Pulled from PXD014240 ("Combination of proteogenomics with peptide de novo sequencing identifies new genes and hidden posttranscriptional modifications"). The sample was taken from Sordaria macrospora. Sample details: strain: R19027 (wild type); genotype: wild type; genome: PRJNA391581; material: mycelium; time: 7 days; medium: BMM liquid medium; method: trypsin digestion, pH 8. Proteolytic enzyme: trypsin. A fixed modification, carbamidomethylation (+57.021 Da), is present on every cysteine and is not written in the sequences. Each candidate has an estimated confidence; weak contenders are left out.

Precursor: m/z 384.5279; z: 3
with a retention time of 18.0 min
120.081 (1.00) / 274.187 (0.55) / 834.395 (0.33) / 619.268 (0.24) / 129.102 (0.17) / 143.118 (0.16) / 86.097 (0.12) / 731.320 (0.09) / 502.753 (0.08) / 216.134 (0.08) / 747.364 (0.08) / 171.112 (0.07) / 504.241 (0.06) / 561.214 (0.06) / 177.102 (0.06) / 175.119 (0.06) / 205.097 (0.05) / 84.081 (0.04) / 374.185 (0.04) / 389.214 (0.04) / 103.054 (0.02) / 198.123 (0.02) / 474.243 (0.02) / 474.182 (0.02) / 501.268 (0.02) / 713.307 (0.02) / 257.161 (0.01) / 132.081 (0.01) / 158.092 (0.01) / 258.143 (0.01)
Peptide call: FGLSKDDDVR
Match probability: 0.99
Mods: none
Calculated monoisotopic mass: 1150.5619 Da
Precursor mass error: +0.0 ppm
Explained intensity: 89%
Backbone bonds with an ion: 9 of 9
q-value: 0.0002
Source protein: 40S ribosomal protein S6 (SMACR_06262, A0A8S8ZJN1)
Residues: 126-135
Specificity: one end was not made by the enzyme
Labelled peaks:
- 175.119: y1
- 274.187: y2
- 389.214: y3
- 504.241: y4
- 619.268: y5
- 747.364: y6
- 374.185: y6^2
- 834.395: y7
- 474.243: y8^2
- 502.753: y9^2
- 205.097: b2
- 158.092: y1-NH3
- 257.161: y2-NH3
- 177.102: a2
- 143.118: int(GL-CO)
- 171.112: int(GL)
- 198.123: int(SK-H2O)
- 216.134: int(SK)
- 258.143: int(GLS)
- 474.182: int(KDDD)
- 84.081: imm(K-NH3)
- 86.097: imm(L/I)
- 120.081: imm(F)